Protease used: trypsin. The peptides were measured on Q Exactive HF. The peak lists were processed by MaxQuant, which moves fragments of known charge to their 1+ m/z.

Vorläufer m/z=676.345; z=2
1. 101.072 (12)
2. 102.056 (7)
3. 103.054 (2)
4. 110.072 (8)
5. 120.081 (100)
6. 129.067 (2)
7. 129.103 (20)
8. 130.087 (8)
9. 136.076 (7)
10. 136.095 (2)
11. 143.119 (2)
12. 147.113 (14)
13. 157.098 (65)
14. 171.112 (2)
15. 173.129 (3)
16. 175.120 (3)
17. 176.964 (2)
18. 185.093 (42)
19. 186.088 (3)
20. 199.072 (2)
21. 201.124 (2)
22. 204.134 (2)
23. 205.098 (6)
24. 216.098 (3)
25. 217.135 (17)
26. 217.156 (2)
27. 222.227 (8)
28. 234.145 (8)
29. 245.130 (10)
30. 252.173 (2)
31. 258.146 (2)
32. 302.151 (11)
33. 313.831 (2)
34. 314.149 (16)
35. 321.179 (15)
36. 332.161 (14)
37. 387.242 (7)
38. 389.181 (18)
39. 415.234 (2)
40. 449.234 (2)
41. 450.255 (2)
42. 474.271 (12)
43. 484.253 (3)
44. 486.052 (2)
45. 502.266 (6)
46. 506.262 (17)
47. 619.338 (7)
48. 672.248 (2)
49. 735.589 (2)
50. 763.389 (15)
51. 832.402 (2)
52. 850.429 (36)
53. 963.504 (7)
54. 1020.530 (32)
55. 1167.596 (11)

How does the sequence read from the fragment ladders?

The precursor, m/z 676.345 with charge state 2+, has neutral mass 1350.675 Da.

y ladder as read from the C-terminus, with water plus a proton (19.018) as the base:
y1 147.113: +128.095 = K
y2 234.145: +87.032 = S
y3 321.179: +87.034 = S
y4 449.234: +128.055 = Q
y5 506.262: +57.028 = G
y6 619.338: +113.076 = L/I
y8 763.389: +144.051 = a gap that may be G + S (this step gives no order)
y9 850.429: +87.040 = S
y10 963.504: +113.075 = L/I
y11 1020.530: +57.026 = G
y12 1167.596: +147.066 = F
Between the last y ion and the whole peptide (MH+): 184.09 = a gap that may be P + S (this step gives no order)

b ions read from the N-terminal end; the starting point is a proton (1.007):
b2 185.093: +184.086 = a gap that may be P + S (this step gives no order)
b3 332.161: +147.068 = F
b4 389.181: +57.020 = G
b5 502.266: +113.085 = L/I

Combined: <gap 184.086>FGLS<gap 144.051>LGQSSK. These steps give only the mass of each gap. I and L are not distinguished.

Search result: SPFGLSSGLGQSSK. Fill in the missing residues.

184.086 = SP (calculated 184.085)
144.051 = SG (calculated 144.053)
Calculated mass 1350.678 Da; observed 1350.675 Da.

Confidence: confident, 99%
Peak annotations: 101.072 -> Q immonium, 120.081 -> F immonium, 129.103 -> y1-H2O, 130.087 -> y1-NH3, 143.119 -> GL-CO internal, 147.113 -> y1, 157.098 -> a2, 171.112 -> GL internal, 173.129 -> LS-CO internal, 185.093 -> b2, 186.088 -> GQ internal, 201.124 -> LS internal, 205.098 -> FG internal, 216.098 -> QS internal, 217.135 -> PF-CO internal, 234.145 -> y2, 245.130 -> PF internal, 258.146 -> GLS internal, 302.151 -> PFG internal, 314.149 -> b3-H2O, 321.179 -> y3, 332.161 -> b3, 389.181 -> b4, 415.234 -> PFGL internal, 449.234 -> y4, 474.271 -> a5, 484.253 -> b5-H2O, 502.266 -> b5, 506.262 -> y5, 619.338 -> y6, 763.389 -> y8, 832.402 -> y9-H2O, 850.429 -> y9, 963.504 -> y10, 1020.530 -> y11, 1167.596 -> y12